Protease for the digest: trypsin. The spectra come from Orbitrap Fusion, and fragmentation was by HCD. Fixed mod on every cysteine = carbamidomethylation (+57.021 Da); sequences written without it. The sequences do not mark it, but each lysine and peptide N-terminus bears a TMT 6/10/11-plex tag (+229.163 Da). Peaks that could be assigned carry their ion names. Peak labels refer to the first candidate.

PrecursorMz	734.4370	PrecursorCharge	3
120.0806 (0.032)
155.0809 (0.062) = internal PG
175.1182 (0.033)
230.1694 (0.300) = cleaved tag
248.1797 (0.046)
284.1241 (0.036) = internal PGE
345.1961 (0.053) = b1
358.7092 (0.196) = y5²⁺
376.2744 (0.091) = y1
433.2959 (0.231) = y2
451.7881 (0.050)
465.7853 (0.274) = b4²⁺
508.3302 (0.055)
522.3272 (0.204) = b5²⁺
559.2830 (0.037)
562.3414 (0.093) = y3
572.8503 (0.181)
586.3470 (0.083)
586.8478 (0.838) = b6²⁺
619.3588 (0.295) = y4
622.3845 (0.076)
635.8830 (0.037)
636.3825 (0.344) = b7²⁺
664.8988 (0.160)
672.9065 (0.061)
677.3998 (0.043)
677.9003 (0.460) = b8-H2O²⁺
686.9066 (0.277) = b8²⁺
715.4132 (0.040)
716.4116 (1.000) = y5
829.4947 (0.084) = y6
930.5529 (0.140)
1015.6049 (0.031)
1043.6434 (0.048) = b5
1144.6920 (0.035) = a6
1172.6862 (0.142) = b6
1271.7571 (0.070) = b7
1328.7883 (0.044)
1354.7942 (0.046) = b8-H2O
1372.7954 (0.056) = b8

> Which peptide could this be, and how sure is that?
DKVELEVTLPGEGK
P(correct): 99%

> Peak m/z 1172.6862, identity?
m/z 1172.6862, ion b6, the first 6 residues (DKVELE), charge 1+.

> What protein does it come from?
Protein argonaute-2 (AGO2, Q9UKV8), residues 111 to 124.